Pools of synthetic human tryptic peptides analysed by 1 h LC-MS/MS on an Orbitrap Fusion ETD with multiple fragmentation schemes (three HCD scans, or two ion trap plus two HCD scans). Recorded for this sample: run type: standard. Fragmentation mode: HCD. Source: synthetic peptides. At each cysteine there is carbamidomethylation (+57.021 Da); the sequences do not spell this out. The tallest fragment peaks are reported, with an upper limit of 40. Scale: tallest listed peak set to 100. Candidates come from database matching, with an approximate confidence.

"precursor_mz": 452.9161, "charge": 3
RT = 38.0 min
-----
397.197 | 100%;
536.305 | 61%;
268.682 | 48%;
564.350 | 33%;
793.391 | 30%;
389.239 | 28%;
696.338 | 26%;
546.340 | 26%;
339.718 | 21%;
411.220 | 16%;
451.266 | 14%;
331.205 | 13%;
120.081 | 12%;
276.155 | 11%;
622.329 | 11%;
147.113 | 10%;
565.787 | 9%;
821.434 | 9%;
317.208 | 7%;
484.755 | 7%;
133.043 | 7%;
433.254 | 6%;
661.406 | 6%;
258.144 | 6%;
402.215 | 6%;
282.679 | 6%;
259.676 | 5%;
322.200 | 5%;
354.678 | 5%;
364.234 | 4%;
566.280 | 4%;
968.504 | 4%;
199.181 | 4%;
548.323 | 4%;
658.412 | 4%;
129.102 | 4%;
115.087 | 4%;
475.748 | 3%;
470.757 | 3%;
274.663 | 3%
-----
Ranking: {"LLHSLPCFIEK": "firm"}
Molecular formula: C63H101N15O16S
Theoretical neutral mass: 1355.7271 Da
Mass error: -0.5 ppm
Intensity explained: 82%
Bonds covered: 10 of 10
Fragment assignments:
-----
397.197 | 100% <y6++>;
536.305 | 61% <y4+>;
268.682 | 48% <unassigned>;
564.350 | 33% <b5+>;
793.391 | 30% <y6+>;
389.239 | 28% <y3+>;
696.338 | 26% <y5+>;
546.340 | 26% <b5-H2O+>;
339.718 | 21% <unassigned>;
411.220 | 16% <b7++>;
451.266 | 14% <b4+>;
331.205 | 13% <b6++>;
120.081 | 12% <immonium F>;
276.155 | 11% <y2+>;
622.329 | 11% <y10++>;
147.113 | 10% <y1+>;
565.787 | 9% <y9++>;
821.434 | 9% <b7+>;
317.208 | 7% <unassigned>;
484.755 | 7% <b8++>;
133.043 | 7% <immonium C(cam)>;
433.254 | 6% <b4-H2O+>;
661.406 | 6% <b6+>;
258.144 | 6% <y2-H2O+>;
402.215 | 6% <b7-H2O++>;
282.679 | 6% <b5++>;
259.676 | 5% <unassigned>;
322.200 | 5% <b6-H2O++>;
354.678 | 5% <unassigned>;
364.234 | 4% <b3+>;
566.280 | 4% <unassigned>;
968.504 | 4% <b8+>;
199.181 | 4% <a2+>;
548.323 | 4% <unassigned>;
658.412 | 4% <unassigned>;
129.102 | 4% <y1-H2O+>;
115.087 | 4% <unassigned>;
475.748 | 3% <b8-H2O++>;
470.757 | 3% <unassigned>;
274.663 | 3% <unassigned>
-----